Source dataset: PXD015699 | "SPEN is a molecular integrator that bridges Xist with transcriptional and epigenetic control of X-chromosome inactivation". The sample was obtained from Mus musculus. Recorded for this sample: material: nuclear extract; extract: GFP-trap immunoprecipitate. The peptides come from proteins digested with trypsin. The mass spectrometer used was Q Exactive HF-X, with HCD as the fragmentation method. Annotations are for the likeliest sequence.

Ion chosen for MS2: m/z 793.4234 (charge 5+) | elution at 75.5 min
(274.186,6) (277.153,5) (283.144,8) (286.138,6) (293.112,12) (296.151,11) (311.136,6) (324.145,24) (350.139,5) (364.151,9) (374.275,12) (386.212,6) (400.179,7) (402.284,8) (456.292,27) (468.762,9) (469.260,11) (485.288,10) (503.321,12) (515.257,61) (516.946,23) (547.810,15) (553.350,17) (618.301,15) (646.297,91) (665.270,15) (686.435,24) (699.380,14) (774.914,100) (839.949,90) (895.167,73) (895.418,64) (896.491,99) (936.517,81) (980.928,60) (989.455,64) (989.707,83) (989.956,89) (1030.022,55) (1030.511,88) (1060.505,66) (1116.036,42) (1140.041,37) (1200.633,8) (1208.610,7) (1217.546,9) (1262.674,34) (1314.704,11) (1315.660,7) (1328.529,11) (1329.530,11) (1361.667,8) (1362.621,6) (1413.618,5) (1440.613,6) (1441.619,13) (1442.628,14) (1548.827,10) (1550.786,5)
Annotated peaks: 274.186 -> y2, 402.284 -> y3, 686.435 -> y6, 1314.704 -> y12, 1548.827 -> y14, 774.914 -> y14^2, 516.946 -> y14^3, 1030.022 -> y18^2, 547.810 -> b9^2, 839.949 -> b14^2, 896.491 -> b15^2, 364.151 -> int. YEA, 503.321 -> int. LLIY
Candidate peptides:
1) QSRPYLLVHVDQELLIYEAFPHDSQLGQGNLKVR [90%]
Modified residues: none; Error: +0.1 ppm; Cleavages seen: 9 of 33; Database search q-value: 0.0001; Protein: Cleavage and polyadenylation specificity factor subunit 1 (Cpsf1, Q9EPU4); Location: 856-889; Protein's organism: Mus musculus; Neutral mass: 3962.081 Da